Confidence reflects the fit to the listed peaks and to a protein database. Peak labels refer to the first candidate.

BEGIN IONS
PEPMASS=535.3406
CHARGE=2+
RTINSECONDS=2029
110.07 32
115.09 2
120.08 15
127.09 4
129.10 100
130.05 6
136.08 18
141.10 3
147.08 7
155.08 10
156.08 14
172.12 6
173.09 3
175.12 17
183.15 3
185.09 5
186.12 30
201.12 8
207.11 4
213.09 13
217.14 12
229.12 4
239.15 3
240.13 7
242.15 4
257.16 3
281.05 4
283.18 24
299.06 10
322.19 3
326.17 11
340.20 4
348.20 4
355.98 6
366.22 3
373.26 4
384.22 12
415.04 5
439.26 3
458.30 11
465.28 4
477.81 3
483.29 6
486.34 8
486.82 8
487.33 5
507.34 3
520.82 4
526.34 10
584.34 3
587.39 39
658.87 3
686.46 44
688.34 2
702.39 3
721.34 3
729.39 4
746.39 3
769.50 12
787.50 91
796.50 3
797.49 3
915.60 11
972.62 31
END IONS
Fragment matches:
175.12: y1 +R
373.26: y3 +VV
486.34: y4 +I
587.39: y5 +T
686.46: y6 +V
787.50: y7 +T
915.60: y8 +K
458.30: y8(2+)
972.62: y9 +G
486.82: y9(2+)
155.08: b2 +PG
283.18: b3 +K
384.22: b4 +T
483.29: b5 +V
242.15: b5(2+)
584.34: b6 +T
257.16: y2-NH3
769.50: y7-H2O
477.81: y9-H2O(2+)
366.22: b4-H2O
465.28: b5-H2O
127.09: a2
186.12: internal GK
201.12: internal TV
Rank 1: PGKTVTIVVR, very strong, 99%
PTMs: none
Chemical formula: C48H88N14O13
Theoretical neutral mass: 1068.6655 Da
Matched intensity: 53%
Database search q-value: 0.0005
Protein's organism: Homo sapiens
Residues the ladder does not order: none

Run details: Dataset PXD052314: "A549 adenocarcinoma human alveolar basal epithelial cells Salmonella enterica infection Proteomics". Species listed for the study: Escherichia coli and Homo sapiens. Experimental condition: strain: A549; material: cells. Protease: none. The fragmentation method was HCD, and the measurements were made on Orbitrap Exploris 480.